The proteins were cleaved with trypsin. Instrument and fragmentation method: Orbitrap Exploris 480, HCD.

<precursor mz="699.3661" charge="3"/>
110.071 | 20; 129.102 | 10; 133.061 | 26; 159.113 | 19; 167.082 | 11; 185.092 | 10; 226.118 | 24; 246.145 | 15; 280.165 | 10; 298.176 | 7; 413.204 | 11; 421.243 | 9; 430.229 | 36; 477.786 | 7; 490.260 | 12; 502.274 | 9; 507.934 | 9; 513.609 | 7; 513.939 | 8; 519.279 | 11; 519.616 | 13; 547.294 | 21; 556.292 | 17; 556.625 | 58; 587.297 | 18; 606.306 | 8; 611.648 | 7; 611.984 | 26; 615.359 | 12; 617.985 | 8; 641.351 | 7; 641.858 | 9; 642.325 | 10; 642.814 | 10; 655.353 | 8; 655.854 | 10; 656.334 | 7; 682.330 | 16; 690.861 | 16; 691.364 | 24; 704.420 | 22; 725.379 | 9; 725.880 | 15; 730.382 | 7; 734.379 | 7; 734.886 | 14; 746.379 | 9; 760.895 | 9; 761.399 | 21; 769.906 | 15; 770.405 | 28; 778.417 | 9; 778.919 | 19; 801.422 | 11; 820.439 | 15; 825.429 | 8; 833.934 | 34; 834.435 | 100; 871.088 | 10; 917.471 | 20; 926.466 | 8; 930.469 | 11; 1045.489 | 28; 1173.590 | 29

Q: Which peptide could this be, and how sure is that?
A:
  RLSPLHHIMSHASAQPSLN: 99%

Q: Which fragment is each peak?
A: immonium H 110.071, y(1) 133.061, y(2) 246.145, internal LSP-18 280.165, internal LSP 298.176, y(4)-17 413.204, b(7)^2+ 421.243, y(4) 430.229, b(8)^2+ 477.786, b(11)^2+ 655.353, b(11)^2+ iso1 655.854, b(6) 704.420, b(13)-18^2+ 725.379, b(13)-18^2+ iso1 725.880, b(13)^2+ 734.379, b(14)-18^2+ 760.895, b(14)^2+ 769.906, b(15)^2+ 833.934, b(17)-17^2+ 917.471

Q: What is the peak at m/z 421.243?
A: m/z 421.243 represents b(7)^2+, namely the first 7 residues (RLSPLHH), charge 2+.

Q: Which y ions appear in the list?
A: y1, y2 and y4.

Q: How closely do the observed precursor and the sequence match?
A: Expected m/z 699.3655; deviation +0.9 ppm.